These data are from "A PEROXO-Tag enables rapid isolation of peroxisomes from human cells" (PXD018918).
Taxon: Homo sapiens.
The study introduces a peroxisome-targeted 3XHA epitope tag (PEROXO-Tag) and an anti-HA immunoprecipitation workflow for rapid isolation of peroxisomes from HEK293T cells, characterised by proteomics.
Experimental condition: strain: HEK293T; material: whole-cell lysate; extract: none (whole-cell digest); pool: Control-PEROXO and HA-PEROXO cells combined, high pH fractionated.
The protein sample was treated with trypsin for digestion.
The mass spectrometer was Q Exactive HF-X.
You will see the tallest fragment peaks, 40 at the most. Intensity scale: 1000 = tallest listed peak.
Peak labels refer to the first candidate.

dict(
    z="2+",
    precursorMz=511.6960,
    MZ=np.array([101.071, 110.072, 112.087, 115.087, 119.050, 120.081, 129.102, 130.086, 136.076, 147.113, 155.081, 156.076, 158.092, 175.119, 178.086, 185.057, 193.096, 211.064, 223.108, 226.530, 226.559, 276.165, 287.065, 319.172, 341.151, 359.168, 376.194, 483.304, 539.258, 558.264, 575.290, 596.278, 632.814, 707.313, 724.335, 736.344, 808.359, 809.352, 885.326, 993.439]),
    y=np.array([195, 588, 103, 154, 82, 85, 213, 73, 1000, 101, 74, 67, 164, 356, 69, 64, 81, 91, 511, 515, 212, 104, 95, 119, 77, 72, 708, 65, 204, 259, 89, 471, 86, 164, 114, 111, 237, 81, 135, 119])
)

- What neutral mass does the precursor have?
  Neutral mass: 1021.377 Da; formula: (m/z − 1.00728) × 2.

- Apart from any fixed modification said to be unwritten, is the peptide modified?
  Yes, the peptide is modified: methylthio (MMTS) blocking on C2.

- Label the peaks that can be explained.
  y1 at 175.119, y2 at 276.165, y6 at 736.344, y7 at 885.326, b2 at 287.065, y1-NH3 at 158.092, immonium H at 110.072, immonium R-NH3 at 112.087

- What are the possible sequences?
  HC[+45.9877]EAMETR, 98%